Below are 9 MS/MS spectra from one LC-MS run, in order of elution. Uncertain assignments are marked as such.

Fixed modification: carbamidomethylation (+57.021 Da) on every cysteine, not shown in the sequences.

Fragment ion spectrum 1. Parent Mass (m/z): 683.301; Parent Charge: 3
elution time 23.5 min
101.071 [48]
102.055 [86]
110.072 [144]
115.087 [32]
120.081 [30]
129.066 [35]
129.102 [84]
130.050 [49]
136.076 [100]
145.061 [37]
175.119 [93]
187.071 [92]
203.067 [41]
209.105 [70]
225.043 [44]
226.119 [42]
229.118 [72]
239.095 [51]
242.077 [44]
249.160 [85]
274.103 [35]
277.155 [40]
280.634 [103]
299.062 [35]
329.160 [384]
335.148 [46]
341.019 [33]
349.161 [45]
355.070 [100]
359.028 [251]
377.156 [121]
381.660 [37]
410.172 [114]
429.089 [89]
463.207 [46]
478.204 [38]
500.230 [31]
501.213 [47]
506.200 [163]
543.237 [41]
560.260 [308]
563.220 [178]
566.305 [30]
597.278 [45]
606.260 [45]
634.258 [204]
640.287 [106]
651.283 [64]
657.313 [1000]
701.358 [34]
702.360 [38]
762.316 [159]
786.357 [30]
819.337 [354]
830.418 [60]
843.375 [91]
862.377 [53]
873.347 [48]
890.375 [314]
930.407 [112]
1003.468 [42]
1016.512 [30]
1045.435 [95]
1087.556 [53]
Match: [-17.0265]-QQHEGAQGALDSGEPPQCR
Chance of being right: 99%
Chemical formula: C82H126N28O32S | Cleavages seen: 16 of 18 | Protein: Lymphocyte-specific protein 1 (LSP1, P33241) | Residues: 92-110 | Taxon: Homo sapiens
Matched peaks: y5 (657.31), y5(2+) (329.16), b8 (819.34), b9 (890.38), y4 (560.26), b6 (634.26), b5 (563.22), b4 (506.20), b7 (762.32), imm. H (110.07), b3 (377.16), b8(2+) (410.17), y8 (930.41), y5-NH3 (640.29), y4(2+) (280.63), y9 (1045.44), y1 (175.12), internal-EG (187.07), y7 (843.38), imm. E (102.06), internal-LD (229.12), a9 (862.38), imm. Q (101.07), b9-NH3 (873.35), y3 (463.21), y2 (335.15), a3 (349.16), a6 (606.26), internal-PQ (226.12), b10 (1003.47), internal-DS (203.07), y4-NH3 (543.24), a4 (478.20), internal-SG (145.06), b7(2+) (381.66), internal-GA (129.07), internal-SGE (274.10), y6 (786.36)

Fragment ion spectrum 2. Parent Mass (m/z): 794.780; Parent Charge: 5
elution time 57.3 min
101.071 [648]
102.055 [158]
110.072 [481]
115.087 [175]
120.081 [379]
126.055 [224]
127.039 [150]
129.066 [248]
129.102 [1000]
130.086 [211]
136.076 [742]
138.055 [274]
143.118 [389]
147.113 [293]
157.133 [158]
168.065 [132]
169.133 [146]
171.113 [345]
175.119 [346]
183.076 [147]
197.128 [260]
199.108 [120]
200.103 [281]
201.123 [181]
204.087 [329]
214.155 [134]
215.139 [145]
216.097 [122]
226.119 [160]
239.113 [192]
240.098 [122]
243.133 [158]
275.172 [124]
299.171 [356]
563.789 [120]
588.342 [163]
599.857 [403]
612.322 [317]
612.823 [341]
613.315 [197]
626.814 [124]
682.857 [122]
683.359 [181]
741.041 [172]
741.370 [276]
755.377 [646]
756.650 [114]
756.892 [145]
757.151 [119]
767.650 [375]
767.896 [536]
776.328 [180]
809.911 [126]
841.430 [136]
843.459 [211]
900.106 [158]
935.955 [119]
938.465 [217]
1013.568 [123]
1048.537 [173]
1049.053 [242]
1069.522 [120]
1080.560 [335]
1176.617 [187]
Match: VAQLEAQ[+0.9840]CQEPCKDTVQIHDITGKDCQDIANKGAK
Chance of being right: 35%
Not ruled out: VAQLEAQCQ[+0.9840]EPCKDTVQIHDITGKDCQDIANKGAK 10%; VAQLEAQCQEPCKDTVQ[+0.9840]IHDITGKDCQDIANKGAK 10%
Matched peaks, taking the likeliest candidate: y1-H2O (129.10), imm. Q (101.07), imm. H (110.07), a2 (143.12), b3 (299.17), b2 (171.11), y1 (147.11), b7 (741.37), y1-NH3 (130.09), y2-NH3 (201.12), y6 (588.34), imm. E (102.06), y15(2+) (809.91), y3 (275.17), y17(2+) (935.96)

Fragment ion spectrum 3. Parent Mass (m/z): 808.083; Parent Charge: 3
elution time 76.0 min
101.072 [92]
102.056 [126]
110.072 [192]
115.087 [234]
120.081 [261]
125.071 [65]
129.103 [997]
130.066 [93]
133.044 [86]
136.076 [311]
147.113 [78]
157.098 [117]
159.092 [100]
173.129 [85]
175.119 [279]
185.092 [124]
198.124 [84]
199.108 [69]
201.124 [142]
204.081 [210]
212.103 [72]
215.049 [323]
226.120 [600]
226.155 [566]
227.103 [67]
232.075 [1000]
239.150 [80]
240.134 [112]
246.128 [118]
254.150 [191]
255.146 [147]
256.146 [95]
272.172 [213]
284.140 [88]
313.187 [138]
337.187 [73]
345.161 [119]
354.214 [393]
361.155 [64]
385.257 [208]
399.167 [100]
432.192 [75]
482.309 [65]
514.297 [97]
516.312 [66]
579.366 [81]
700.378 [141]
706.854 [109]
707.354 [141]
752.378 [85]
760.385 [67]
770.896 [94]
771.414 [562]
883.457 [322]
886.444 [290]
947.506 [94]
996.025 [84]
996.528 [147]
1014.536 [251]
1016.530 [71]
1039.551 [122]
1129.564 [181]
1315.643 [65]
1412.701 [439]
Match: ACISPKPQKPWDKDAWEIPR
Chance of being right: 99%
Chemical formula: C110H168N30O30S | Cleavages seen: 17 of 19 | Protein: Tyrosine-protein kinase Lyn (LYN, P07948) | Residues: 225-244 | Taxon: Homo sapiens
Matched peaks: b2 (232.08), internal-PQ (226.12), internal-PK (226.16), y6 (771.41), y11 (1412.70), internal-KPQ (354.21), y14(2+) (883.46), y7 (886.44), y1 (175.12), y8 (1014.54), y2 (272.17), a2 (204.08), y3 (385.26), y9 (1129.56), y8-H2O (996.53), y2-NH3 (255.15), internal-IS (201.12), y11(2+) isotope (707.35), y5 (700.38), internal-SPK (313.19), imm. E (102.06), internal-SP (185.09), y17(2+) (1039.55), b3 (345.16), internal-SP-CO (157.10), y11(2+) (706.85), internal-PWD (399.17), imm. W (159.09), y4 (514.30), internal-PW-CO (256.15), y15(2+) (947.51), y12(2+) (770.90), imm. Q (101.07), internal-PW (284.14), imm. C(cam) (133.04), internal-PQKPWD (752.38), internal-IS-CO (173.13), internal-PQ-CO (198.12), y16(2+) (996.03), internal-PKPQK (579.37), b4 (432.19), b13-NH3(2+) (760.39), internal-KPQK (482.31), y10 (1315.64), internal-CIS (361.16)

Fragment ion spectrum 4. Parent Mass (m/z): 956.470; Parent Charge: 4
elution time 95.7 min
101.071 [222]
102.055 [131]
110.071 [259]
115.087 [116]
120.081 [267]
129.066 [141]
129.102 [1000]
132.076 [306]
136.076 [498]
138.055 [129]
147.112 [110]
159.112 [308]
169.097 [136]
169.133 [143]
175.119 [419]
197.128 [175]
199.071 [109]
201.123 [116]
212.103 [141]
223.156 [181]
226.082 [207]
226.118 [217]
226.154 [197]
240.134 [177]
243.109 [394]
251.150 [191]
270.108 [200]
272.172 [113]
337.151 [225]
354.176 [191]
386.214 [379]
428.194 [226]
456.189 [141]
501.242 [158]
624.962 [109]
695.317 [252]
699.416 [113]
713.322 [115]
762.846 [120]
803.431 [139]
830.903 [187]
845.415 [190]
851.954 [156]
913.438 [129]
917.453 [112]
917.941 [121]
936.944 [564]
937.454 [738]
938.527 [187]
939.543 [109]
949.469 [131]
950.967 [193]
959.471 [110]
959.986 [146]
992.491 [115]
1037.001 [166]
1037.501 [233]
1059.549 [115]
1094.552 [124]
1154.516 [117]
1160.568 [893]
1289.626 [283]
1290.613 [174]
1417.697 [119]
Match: NQKPKPENQDESELLTVPDGWKEPAFSKEDNPR
Chance of being right: 90%
Chemical formula: C166H256N46O58 | Cleavages seen: 14 of 32 | Protein: KRR1 small subunit processome component homolog (KRR1, Q13601) | Residues: 20-52 | Taxon: Homo sapiens
Matched peaks: y10 (1160.57), y16(2+) isotope (937.45), y16(2+) (936.94), y1 (175.12), b2 (243.11), y3 (386.21), y11 (1289.63), imm. F (120.08), y18(2+) isotope (1037.50), imm. Q (101.07), b4-NH3(2+) (226.12), b2-NH3 (226.08), internal-PDG (270.11), b3-NH3 (354.18), y7 (845.42), y14(2+) (830.90), b11-H2O (1290.61), y18(2+) (1037.00), y4 (501.24), internal-PDGW (456.19), imm. E (102.06), b16-NH3(2+) (917.94), b13(2+) (762.85), y12 (1417.70), internal-PDGWKE (713.32), y8 (992.49), y2 (272.17), b16-H2O(2+) (917.45), y16(3+) (624.96)

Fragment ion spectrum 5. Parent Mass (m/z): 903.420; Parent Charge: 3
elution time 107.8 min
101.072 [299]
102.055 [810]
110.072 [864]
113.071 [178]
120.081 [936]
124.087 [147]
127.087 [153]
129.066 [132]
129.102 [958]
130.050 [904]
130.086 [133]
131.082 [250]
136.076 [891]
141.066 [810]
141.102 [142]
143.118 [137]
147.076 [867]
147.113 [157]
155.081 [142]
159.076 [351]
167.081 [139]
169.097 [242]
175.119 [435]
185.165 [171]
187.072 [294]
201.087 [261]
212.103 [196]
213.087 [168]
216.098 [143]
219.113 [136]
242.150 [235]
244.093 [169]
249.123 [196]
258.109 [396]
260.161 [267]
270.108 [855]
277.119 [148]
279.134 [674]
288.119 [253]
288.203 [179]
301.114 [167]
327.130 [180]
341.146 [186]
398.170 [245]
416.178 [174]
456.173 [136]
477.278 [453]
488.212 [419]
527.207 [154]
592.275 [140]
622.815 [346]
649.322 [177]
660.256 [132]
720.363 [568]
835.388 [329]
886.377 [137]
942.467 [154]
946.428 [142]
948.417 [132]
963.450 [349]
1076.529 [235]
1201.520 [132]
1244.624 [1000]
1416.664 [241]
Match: GTEFAESADAALQGDPALQDAGDSSRK picked at isotope +1
Chance of being right: 90%
Chemical formula: C111H175N33O46 | Cleavages seen: 11 of 26 | Protein: Glycophorin-C (GYPC, P04921) | Residues: 98-124 | Taxon: Homo sapiens
Matched peaks: y12 (1244.62), y1-H2O (129.10), imm. F (120.08), b3-H2O (270.11), b2-H2O (141.07), imm. E (102.06), y7 (720.36), y4 (477.28), b5-H2O (488.21), internal-ADA (258.11), b2 (159.08), y9 (963.45), y12(2+) (622.82), y8 (835.39), imm. Q (101.07), b3 (288.12), a2 (131.08), internal-QGDP (398.17), y14 (1416.66), y10 (1076.53), internal-GDPA (341.15), y6 (649.32), internal-DAG (244.09), internal-QGD (301.11), y1 (147.11), y9-NH3 (946.43), y1-NH3 (130.09)

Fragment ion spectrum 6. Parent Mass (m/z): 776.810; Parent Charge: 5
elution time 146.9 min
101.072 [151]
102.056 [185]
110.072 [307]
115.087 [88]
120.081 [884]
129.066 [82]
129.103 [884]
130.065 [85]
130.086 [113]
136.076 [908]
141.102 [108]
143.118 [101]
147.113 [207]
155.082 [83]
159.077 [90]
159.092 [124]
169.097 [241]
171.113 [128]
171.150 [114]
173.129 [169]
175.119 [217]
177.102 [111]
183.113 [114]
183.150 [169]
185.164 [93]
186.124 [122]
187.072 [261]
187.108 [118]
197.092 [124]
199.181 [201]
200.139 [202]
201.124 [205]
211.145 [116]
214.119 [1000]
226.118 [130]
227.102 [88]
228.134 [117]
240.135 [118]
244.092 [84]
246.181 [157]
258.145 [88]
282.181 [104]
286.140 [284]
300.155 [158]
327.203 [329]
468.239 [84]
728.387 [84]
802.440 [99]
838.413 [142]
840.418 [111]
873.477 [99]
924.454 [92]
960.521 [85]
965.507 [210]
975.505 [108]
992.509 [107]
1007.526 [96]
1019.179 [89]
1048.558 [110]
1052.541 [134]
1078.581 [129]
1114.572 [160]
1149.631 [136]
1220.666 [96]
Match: VNIIGEVVDQGSTNLKIDHTGFSPHAAIYSTRPDVK picked at isotope +1
Chance of being right: 85%
Chemical formula: C171H272N48O55 | Cleavages seen: 11 of 35 | Protein: Gamma-adducin (ADD3, Q9UEY8) | Residues: 192-227 | Taxon: Homo sapiens
Matched peaks: b2 (214.12), imm. Y (136.08), y1-H2O (129.10), imm. F (120.08), b3 (327.20), imm. H (110.07), internal-GEV (286.14), internal-GE (187.07), y8 (965.51), y1 (147.11), internal-NI-CO (200.14), imm. E (102.06), internal-IGE (300.16), y2 (246.18), imm. Q (101.07), y10 (1149.63), y9 (1078.58), internal-IG (171.11), b2-NH3 (197.09), a2 (186.12), internal-NI (228.13), y1-NH3 (130.09), y18(2+) (992.51), internal-IG-CO (143.12), y7 (802.44), y11 (1220.67), internal-TG (159.08), y28(3+) (1019.18), internal-DQ (244.09)

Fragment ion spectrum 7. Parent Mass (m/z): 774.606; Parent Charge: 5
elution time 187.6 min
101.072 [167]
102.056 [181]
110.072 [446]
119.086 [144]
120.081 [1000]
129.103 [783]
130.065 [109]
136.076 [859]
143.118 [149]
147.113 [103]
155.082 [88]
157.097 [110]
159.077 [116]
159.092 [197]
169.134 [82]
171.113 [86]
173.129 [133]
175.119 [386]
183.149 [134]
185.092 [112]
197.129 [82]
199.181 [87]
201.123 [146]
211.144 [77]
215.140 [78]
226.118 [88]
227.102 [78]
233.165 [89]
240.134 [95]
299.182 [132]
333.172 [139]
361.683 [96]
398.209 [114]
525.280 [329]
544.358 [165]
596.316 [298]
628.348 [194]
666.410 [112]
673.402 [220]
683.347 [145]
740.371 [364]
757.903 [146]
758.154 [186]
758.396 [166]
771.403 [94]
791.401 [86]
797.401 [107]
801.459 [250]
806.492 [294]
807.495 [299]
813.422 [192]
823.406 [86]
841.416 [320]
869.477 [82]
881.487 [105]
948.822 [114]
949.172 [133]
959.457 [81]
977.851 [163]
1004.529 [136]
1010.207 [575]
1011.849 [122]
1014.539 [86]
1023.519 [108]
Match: RAAPEASGTPSSDAVSRLEEEMRKLQATVQELQKR
Chance of being right: 90%
Chemical formula: C160H274N52O57S | Cleavages seen: 12 of 34 | Protein: Coronin-1A (CORO1A, P31146) | Residues: 416-450 | Taxon: Homo sapiens
Matched peaks: y26(3+) (1010.21), y1 (175.12), b8 (740.37), b5 (525.28), b9 (841.42), b6 (596.32), y6 (801.46), y5 (673.40), a9 (813.42), imm. E (102.06), imm. Q (101.07), y4 (544.36), y25(3+) (977.85), b7 (683.35), b7-H2O(2+) (333.17), b3 (299.18), b29(3+) (1023.52), y22(3+) (881.49), b8-H2O(2+) (361.68), internal-AAP (240.13), b9-H2O (823.41)

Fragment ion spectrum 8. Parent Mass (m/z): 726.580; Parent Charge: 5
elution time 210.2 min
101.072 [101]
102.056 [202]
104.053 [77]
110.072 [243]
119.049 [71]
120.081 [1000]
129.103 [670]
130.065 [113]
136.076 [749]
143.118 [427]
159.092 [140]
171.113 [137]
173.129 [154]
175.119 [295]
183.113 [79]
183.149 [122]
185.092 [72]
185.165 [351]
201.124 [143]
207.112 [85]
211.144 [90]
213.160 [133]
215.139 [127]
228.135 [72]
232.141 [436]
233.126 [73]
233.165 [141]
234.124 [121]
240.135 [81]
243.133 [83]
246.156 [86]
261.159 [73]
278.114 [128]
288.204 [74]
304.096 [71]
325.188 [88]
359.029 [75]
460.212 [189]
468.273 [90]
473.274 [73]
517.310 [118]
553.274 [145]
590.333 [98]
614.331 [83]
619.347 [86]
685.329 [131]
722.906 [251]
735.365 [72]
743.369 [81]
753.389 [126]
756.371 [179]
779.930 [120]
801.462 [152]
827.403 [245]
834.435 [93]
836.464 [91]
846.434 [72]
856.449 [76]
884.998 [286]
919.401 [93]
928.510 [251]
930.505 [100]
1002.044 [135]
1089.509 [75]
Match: GLPYKATENDIYNFFSPLNPVRVHIEIGPDGR
Chance of being right: 90%
Chemical formula: C166H250N44O48 | Cleavages seen: 14 of 31 | Protein: Heterogeneous nuclear ribonucleoprotein F (HNRNPF, P52597) | Residues: 295-326 | Taxon: Homo sapiens
Matched peaks: imm. F (120.08), imm. Y (136.08), y2 (232.14), a2 (143.12), y1 (175.12), y16(2+) (885.00), y13(2+) (722.91), y17(2+) (928.51), imm. H (110.07), imm. E (102.06), b2 (171.11), y18(2+) (1002.04), internal-YN (278.11), internal-IE-CO (215.14), internal-LP-CO (183.15), y14(2+) (779.93), y16(3+) (590.33), y15(2+) (836.46), internal-LP (211.14), internal-PLN (325.19), y17(3+) (619.35), y6 (614.33), internal-IE (243.13), y7 (743.37), y8 (856.45), b10 (1089.51), internal-SP (185.09), b22(3+) (846.43), internal-LN (228.14)

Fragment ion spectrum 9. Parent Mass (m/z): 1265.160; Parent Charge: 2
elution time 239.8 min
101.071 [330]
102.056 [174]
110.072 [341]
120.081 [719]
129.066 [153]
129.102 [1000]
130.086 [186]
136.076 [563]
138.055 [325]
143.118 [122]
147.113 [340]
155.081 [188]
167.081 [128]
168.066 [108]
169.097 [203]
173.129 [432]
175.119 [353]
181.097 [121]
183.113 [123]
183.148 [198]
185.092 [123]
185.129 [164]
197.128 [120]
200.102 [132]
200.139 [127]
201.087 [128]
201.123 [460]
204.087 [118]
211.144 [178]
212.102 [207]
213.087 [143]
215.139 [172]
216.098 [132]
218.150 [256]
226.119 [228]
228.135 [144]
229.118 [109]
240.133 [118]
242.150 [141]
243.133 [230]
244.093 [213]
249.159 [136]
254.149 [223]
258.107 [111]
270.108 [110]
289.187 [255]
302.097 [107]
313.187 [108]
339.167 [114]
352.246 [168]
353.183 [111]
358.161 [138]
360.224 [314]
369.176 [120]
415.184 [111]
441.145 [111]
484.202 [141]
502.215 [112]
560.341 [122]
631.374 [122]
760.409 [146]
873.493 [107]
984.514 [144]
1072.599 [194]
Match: SLEGDLEDLKDQIAQLEASLAAAK picked at isotope +1
Chance of being right: 90%
Chemical formula: C108H182N28O41 | Cleavages seen: 9 of 23 | Protein: Lamin-B1 (LMNB1, P20700) | Residues: 158-181 | Taxon: Homo sapiens
Matched peaks: y1-H2O (129.10), b2 (201.12), a2 (173.13), y1 (147.11), imm. Q (101.07), y4 (360.22), y2 (218.15), y3 (289.19), y11 (1072.60), y1-NH3 (130.09), imm. E (102.06), b5-H2O (484.20), internal-DLE (358.16), y2-H2O (200.14), b2-H2O (183.11), y6 (560.34), y7 (631.37), b4-H2O (369.18), b5 (502.22), internal-LEGD (415.18), internal-QIA (313.19), internal-EGD (302.10)

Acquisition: Sample from Homo sapiens. Proteins were subjected to digestion with trypsin. Fragmentation method: HCD.